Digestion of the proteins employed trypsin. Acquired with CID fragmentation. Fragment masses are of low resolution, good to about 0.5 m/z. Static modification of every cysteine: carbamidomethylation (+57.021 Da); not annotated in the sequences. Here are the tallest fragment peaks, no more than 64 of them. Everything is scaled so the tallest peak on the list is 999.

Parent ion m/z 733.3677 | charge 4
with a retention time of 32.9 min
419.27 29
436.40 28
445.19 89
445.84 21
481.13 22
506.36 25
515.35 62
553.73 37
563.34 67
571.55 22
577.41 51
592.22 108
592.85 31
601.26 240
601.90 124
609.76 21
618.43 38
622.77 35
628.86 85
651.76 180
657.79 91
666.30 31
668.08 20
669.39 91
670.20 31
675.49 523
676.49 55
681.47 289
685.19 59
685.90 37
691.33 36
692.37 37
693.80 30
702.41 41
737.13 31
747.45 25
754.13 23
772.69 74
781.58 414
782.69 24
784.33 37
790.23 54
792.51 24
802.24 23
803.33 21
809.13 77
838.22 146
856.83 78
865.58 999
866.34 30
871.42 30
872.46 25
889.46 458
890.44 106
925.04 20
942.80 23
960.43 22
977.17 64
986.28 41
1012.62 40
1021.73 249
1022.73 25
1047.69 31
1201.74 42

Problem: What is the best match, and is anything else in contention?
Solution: KAQKEEHGAQAGPASAPAPGSAPTQGSPFR (almost certain, 99%)

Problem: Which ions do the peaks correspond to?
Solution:
y3	419.27
y4	506.36
y5	563.34
y6	691.33
y7	792.51
y8	889.46
y8++	445.19
y9	960.43
y12	1201.74
y12++	601.26
b16++	781.58
b18++	865.58
b20+++	628.86
b22++	1021.73
b22+++	681.47
b27+++	838.22
y8-H2O	871.42
b22-H2O+++	675.49
b21+++ or b13-H2O++	657.79

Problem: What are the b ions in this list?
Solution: b16, b18, b20, b22 and b27.

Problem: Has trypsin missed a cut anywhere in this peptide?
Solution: 2, namely after K1 and K4.

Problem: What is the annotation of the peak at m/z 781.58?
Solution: The peak at m/z 781.58 is b16++: the first 16 residues (KAQKEEHGAQAGPASA), charge 2+.

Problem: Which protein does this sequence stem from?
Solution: Rho guanine nucleotide exchange factor 33 (Arhgef33, Q8BW86, Mus musculus), residues 122 to 151.